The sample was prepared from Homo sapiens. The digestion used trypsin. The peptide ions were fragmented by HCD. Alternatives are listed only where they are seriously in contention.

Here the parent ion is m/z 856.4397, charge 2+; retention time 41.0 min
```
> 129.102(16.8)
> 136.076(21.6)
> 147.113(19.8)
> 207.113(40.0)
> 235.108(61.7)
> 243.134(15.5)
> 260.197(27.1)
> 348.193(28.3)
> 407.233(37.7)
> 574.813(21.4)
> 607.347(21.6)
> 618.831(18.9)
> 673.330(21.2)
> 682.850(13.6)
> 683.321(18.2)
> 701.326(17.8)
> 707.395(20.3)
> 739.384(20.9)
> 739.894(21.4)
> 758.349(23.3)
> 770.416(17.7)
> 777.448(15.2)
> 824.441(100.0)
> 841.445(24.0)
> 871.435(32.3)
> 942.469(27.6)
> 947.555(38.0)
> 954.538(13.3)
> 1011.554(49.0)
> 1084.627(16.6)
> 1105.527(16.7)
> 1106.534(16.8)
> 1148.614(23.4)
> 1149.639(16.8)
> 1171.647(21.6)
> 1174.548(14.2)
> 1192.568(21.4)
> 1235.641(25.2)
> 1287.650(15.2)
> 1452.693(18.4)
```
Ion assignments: 147.11: y_1 +K, 260.20: y_2 +I, 407.23: y_3 +M[+15.9949], 607.35: y_5 +SI, 770.42: y_6 +Y, 841.45: y_7 +A, 954.54: y_8 +L, 1011.55: y_9 +G, 1148.61: y_10 +H, 574.81: y_10²⁺, 1235.64: y_11 +S, 682.85: y_12²⁺ +E, 739.38: y_13²⁺ +L, 235.11: b_2 +AY, 348.19: b_3 +L, 701.33: b_6 +ESH, 758.35: b_7 +G, 871.44: b_8 +L, 942.47: b_9 +A, 1105.53: b_10 +Y, 1192.57: b_11 +S, 1452.69: b_13 +IM[+15.9949], 129.10: y_1-H2O, 777.45: y_7-CH4SO, 947.56: y_9-CH4SO, 1171.65: y_11-CH4SO, 707.40: y_13-CH4SO²⁺, 683.32: b_6-H2O, 1174.55: b_11-H2O, 1287.65: b_12-H2O, 207.11: a_2, 673.33: a_6, 824.44: precursor-CH4SO²⁺, 243.13: int(LE), 136.08: Y immonium, 1106.53: b_10 isotope
Call: AYLESHGLAYSIM[+15.9949]IK, confident, 99%
Precursor mass error: -0.1 ppm; Cleavages seen: 13 of 14; Protein match: Carboxypeptidase A5 (CPA5, Q8WXQ8); Location: 94-108; Organism: Homo sapiens; Precursor neutral mass: 1710.865 Da; Residues the ladder does not order: A1-Y2